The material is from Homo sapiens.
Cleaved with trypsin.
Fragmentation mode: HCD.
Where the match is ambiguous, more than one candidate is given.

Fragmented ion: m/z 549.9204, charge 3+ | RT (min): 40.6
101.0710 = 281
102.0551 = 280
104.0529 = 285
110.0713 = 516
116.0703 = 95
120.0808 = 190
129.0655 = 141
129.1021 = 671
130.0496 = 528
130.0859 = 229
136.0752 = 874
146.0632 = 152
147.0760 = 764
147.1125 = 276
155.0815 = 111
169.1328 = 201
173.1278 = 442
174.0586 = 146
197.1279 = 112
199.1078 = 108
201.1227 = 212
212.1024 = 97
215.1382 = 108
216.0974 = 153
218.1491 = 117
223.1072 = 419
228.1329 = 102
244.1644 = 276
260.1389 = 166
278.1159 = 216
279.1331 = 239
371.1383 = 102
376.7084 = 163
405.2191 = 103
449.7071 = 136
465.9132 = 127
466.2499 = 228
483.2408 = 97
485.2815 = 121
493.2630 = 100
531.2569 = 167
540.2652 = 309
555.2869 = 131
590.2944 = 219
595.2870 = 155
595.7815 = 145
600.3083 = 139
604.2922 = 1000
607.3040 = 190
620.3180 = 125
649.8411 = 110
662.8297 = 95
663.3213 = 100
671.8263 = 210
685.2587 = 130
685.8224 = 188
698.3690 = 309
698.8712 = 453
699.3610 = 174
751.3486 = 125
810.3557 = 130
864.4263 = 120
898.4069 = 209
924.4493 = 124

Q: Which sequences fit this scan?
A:
* EERQAHLTNQYMQ | near certain

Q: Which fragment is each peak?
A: [(101.0710, "Q immonium"), (102.0551, "a1"), (104.0529, "M immonium"), (110.0713, "H immonium"), (129.0655, "y1-H2O"), (130.0496, "y1-NH3"), (136.0752, "Y immonium"), (147.0760, "y1"), (278.1159, "y2"), (483.2408, "b8++"), (493.2630, "int RQAH"), (531.2569, "b9-H2O++"), (540.2652, "b9++"), (595.2870, "b10-H2O++"), (595.7815, "b10-NH3++"), (604.2922, "b10++"), (685.8224, "b11++"), (751.3486, "b6"), (864.4263, "b7")]

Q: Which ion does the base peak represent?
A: It is b10++ at m/z 604.2922: the first 10 residues (EERQAHLTNQ), charge 2+.

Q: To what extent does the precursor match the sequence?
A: The expected m/z is 549.9230, making the error -4.7 ppm.

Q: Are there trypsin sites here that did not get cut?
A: 1 found, after R3.